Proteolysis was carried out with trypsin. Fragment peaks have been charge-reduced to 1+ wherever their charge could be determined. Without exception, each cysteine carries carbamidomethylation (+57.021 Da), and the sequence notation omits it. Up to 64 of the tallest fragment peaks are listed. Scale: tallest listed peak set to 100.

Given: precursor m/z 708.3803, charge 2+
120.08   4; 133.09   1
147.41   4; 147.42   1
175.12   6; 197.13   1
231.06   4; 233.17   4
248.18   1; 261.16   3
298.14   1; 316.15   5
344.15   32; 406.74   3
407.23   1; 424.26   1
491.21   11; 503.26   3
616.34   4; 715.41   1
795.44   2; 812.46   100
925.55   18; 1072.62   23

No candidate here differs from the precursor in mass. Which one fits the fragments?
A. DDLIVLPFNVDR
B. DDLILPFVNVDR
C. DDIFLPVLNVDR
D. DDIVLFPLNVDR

The answer is C, DDIFLPVLNVDR.

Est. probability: 0.99
Ion assignments: imm(F) (120.08), y1 (175.12), internal PV (197.13), b2 (231.06), internal IF-CO (233.17), internal IF (261.16), a3 (316.15), b3 (344.15), y7(2+) (406.74), internal PVLN (424.26), b4 (491.21), y4 (503.26), y5 (616.34), y6 (715.41), y7-NH3 (795.44), y7 (812.46), y8 (925.55), y9 (1072.62)